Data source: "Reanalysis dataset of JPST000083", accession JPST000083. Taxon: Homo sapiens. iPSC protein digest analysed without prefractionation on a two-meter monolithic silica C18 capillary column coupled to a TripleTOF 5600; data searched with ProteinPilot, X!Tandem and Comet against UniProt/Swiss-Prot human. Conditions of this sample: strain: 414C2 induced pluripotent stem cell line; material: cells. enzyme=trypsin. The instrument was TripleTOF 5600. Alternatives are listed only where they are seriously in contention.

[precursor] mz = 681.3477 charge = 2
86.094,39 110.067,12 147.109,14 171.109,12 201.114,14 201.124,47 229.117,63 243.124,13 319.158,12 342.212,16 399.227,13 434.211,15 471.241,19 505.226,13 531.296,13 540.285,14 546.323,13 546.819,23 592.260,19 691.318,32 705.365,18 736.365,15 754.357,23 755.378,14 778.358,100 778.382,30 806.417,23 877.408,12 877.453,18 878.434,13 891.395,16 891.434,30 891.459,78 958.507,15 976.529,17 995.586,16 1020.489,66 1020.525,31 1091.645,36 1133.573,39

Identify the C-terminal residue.
Residue: arginine (R).

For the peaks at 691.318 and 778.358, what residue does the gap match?
The residue matching the gap of 87.040 is serine (S), residue mass 87.032.

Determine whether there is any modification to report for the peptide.
Yes. To report: carbamidomethylation on C7.

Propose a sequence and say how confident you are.
DLLELSC(cam)NELR
Confidence: 99%
Other contenders: none in contention

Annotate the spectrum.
[(778.358, "y6"), (1020.489, "y8"), (229.117, "b2"), (201.124, "a2"), (86.094, "immonium L/I"), (1133.573, "y9"), (691.318, "y5"), (891.434, "y7"), (471.241, "b4"), (399.227, "y3-H2O"), (531.296, "y4")]

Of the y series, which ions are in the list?
y4, y5, y6, y7, y8 and y9.

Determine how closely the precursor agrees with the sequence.
The error is +11.1 ppm, given a calculated m/z of 681.3401.

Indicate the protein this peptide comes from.
Cytospin-B (SPECC1, Q5M775), residues 592 to 602.

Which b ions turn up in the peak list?
b2 and b4.